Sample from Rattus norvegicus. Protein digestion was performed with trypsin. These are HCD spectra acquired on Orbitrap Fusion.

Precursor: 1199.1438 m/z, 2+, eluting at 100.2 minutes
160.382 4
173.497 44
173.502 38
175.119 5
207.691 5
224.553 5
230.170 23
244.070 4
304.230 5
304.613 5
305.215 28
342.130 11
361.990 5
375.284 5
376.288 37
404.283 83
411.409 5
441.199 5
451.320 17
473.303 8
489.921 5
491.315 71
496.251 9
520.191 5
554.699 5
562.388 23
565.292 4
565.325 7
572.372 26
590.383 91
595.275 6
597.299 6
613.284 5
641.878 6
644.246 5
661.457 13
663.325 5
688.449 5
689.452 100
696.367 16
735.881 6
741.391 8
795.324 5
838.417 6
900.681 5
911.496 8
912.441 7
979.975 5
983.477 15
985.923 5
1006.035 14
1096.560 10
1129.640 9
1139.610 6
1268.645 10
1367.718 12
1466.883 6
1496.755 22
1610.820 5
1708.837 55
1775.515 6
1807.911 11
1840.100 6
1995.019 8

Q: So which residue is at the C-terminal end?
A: Residue: arginine (R).

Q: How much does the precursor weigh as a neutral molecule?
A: 2396.273 Da, obtained as 2 × (m/z − 1.00728).

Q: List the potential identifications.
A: (tmtpro)-VSVVPDEVATIASEVTSFSR, 0.99

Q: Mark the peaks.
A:
175.119	y1
305.215	whole tag
342.130	int PDE
376.288	a1
404.283	b1
441.199	int VPDE
473.303	b2-H2O
491.315	b2
496.251	y4
562.388	a3
572.372	b3-H2O
590.383	b3
597.299	y5
613.284	int PDEVAT
661.457	a4
689.452	b4
696.367	y6
912.441	y8
983.477	y9
1096.560	y10
1129.640	b8
1268.645	y12
1367.718	y13
1496.755	y14
1708.837	y16
1807.911	y17

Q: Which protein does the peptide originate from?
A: FAD synthase (rCG_62600, A6J6F7), residues 52 to 71; it is shared, with other genes numbering 1.

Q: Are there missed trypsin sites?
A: No.

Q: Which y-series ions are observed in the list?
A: y1, y4, y5, y6, y8, y9, y10, y12, y13, y14, y16 and y17.